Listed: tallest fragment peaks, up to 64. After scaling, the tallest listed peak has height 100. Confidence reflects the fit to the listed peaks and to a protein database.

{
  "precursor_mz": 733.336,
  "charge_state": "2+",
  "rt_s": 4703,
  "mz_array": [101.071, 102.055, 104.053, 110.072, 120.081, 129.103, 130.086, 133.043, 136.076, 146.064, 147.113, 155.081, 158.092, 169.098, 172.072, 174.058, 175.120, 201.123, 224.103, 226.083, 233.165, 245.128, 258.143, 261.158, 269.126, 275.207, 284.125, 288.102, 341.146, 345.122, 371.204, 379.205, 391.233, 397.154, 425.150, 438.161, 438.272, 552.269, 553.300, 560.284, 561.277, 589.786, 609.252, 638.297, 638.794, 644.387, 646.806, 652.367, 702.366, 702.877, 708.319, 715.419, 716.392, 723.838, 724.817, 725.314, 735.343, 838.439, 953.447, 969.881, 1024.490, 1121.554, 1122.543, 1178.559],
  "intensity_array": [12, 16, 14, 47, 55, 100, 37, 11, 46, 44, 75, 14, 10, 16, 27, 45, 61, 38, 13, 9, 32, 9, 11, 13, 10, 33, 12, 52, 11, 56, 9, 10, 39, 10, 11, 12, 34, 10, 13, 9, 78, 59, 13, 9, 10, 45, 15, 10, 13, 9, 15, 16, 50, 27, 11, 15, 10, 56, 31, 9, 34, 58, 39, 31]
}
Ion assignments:
y1 +K	147.113
y2 +K	275.207
y3 +Y	438.272
y4 +D	553.300
y5 +V	652.367
y7 +GE	838.439
y8 +D	953.447
y9 +A	1024.490
y10 +P	1121.554
y10++	561.277
y11 +G	1178.559
y11++	589.786
y12++ +N	646.806
b1 +[Acetyl]-M	174.058
b2 +N	288.102
b3 +G	345.122
y1-H2O	129.103
y1-NH3	130.086
y10-H2O++	552.269
y12-NH3++	638.297
b4-NH3	425.150
a1	146.064
precursor-NH3++	724.817
internal GP	155.081
internal PA	169.098
internal NG	172.072
internal NGP	269.126
internal PAD	284.125
internal GPAD	341.146
E immonium	102.055
M immonium	104.053
Y immonium	136.076
y12-NH3++ isotope	638.794
precursor-NH3++ isotope	725.314
Candidate: [Acetyl]-MNGPADGEVDYKK - secure, 99%
Chemical formula: C62H96N16O23S; Monoisotopic mass: 1464.6555 Da; Protein: INO80 complex subunit E (INO80E, Q8NBZ0); Location: 1-13; Taxon: Homo sapiens; Neutral mass: 1464.657 Da; Order not shown by the fragments: G7-E8

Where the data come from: organism=Homo sapiens. Sample conditions: material: cell line; strain: IGROV1CP. Proteolysis was carried out with trypsin. Frag. method: HCD.